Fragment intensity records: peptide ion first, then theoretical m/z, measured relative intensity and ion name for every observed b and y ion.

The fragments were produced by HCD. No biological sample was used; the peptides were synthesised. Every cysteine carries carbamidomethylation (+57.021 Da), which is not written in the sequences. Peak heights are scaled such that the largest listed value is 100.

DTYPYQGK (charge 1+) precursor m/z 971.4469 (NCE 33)
147.113	1	y1
204.134	4	y2
217.082	3	b2
332.193	26	y3
380.145	6	b3
477.198	9	b4
495.256	10	y4
592.309	100	y5
640.261	2	b5
755.372	14	y6
825.341	2	b7
856.420	4	y7

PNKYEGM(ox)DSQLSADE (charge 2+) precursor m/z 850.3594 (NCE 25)
148.060	21	y1
212.103	25	b2
263.087	90	y2
334.124	23	y3
340.198	31	b3
421.157	54	y4
476.197	2	b8²⁺
503.261	23	b4
519.714	3	b9²⁺
534.241	29	y5
583.743	23	b10²⁺
632.304	38	b5
640.285	27	b11²⁺
662.299	7	y6
683.801	29	b12²⁺
689.325	6	b6
719.319	24	b13²⁺
749.331	10	y7
776.833	100	b14²⁺
801.833	1	y14²⁺
836.361	14	b7
864.358	4	y8
951.388	17	b8
1011.394	1	y9
1038.420	7	b9
1068.415	9	y10
1166.478	18	b10
1197.458	3	y11
1279.562	28	b11
1360.521	2	y12
1366.594	7	b12
1437.631	4	b13
1488.616	3	y13
1552.658	1	b14
1602.659	1	y14

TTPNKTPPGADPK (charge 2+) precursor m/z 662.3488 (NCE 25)
147.113	1	y1
203.103	5	b2
244.166	75	y2
512.775	1	y10²⁺
542.293	2	b5
561.301	100	y11²⁺
611.825	4	y12²⁺
643.341	12	b6
681.357	17	y7
782.404	13	y8
910.499	3	y9
1024.542	1	y10
1080.532	41	b11
1121.595	9	y11

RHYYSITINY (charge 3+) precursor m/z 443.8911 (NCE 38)
182.081	100	y1
229.119	5	b3²⁺
294.167	12	b2
310.651	10	b4²⁺
354.167	29	b5²⁺
457.231	21	b3
620.294	20	b4
707.326	59	b5
820.410	23	b6
921.458	9	b7

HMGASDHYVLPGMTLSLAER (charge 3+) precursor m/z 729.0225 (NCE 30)
175.119	7	y1
269.107	9	b2
368.645	52	b7²⁺
450.177	89	b8²⁺
499.711	71	b9²⁺
537.784	23	y10²⁺
556.253	22	b10²⁺
575.315	9	y5
594.326	5	y11²⁺
599.224	10	b6
633.290	2	b12²⁺
688.399	7	y6
736.283	22	b7
749.334	2	b14²⁺
789.446	13	y7
899.346	3	b8
920.487	7	y8
958.980	6	y18²⁺
977.508	16	y9
998.415	11	b9
1024.501	2	y19²⁺
1074.561	100	y10
1111.499	16	b10
1187.645	18	y11
1286.714	8	y12

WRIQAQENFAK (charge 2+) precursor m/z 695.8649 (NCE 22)
147.113	59	y1
218.150	49	y2
343.188	16	b2
365.218	20	y3
479.261	56	y4
513.759	23	b8²⁺
584.330	14	b4
587.294	32	b9²⁺
608.304	10	y5
622.812	35	b10²⁺
783.426	21	b6
807.400	16	y7
912.469	49	b7
1026.512	26	b8
1048.542	23	y9
1173.580	51	b9
1244.617	100	b10

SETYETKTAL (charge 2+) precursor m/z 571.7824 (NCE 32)
132.102	21	y1
203.139	10	y2
217.082	100	b2
304.187	4	y3
318.130	28	b3
413.221	4	y7²⁺
432.282	22	y4
463.745	2	y8²⁺
533.329	37	y5
610.235	2	b5
662.372	44	y6
825.435	26	y7
926.483	20	y8
940.426	8	b8
1011.463	4	b9

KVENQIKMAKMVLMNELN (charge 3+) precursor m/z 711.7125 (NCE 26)
133.061	84	y1
228.171	3	b2
246.145	34	y2
357.213	3	b3
486.271	3	b8²⁺
489.230	3	y4
521.789	6	b9²⁺
599.315	6	b5
620.271	3	y5
647.322	16	y11²⁺
651.357	8	b11²⁺
700.891	17	b12²⁺
711.369	91	y12²⁺
757.433	23	b13²⁺
822.954	22	b14²⁺
879.975	25	b15²⁺
944.496	100	b16²⁺
1001.038	40	b17²⁺